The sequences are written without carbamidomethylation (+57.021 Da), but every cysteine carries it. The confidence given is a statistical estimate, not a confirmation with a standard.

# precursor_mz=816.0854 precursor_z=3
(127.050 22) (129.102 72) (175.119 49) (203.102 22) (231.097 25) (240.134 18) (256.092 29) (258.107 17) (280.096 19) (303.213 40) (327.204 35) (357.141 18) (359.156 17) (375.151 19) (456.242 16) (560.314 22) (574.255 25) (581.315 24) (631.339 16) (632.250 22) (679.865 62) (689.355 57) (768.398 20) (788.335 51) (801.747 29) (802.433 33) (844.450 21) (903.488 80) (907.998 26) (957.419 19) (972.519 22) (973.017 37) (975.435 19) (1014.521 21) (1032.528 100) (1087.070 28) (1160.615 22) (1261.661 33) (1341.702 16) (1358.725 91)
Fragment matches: 175.119 -> y1, 203.102 -> ET-CO internal, 231.097 -> ET internal, 256.092 -> b2-H2O, 258.107 -> QE internal, 303.213 -> y2, 327.204 -> PTK internal, 357.141 -> b3-H2O, 359.156 -> ETQ internal, 375.151 -> b3, 456.242 -> PTKE internal, 560.314 -> y4, 631.339 -> y10++, 632.250 -> b5, 679.865 -> y11++, 689.355 -> y5, 802.433 -> y6, 903.488 -> y7, 907.998 -> y15++, 957.419 -> b8-H2O, 972.519 -> y16++, 973.017 -> y16++ isotope, 975.435 -> b8, 1014.521 -> y8-H2O, 1032.528 -> y8, 1087.070 -> y18++, 1160.615 -> y9, 1261.661 -> y10, 1341.702 -> y11-NH3, 1358.725 -> y11
What it could be:
- [Carbamyl]-TETQEKNTLPTKETIEQEKR	0.99
Theoretical neutral mass: 2445.2347 Da; Precursor error: -0.1 ppm; Taxon: Homo sapiens

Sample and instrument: The sample is from Homo sapiens. Experimental condition: clinical group: histologically normal; time: fetal; material: testis; extract: basic reversed-phase peptide fractionation; method: basic reversed-phase fractionation, LTQ Orbitrap Elite; fraction: 06. The protease used was trypsin. Fragmentation by HCD.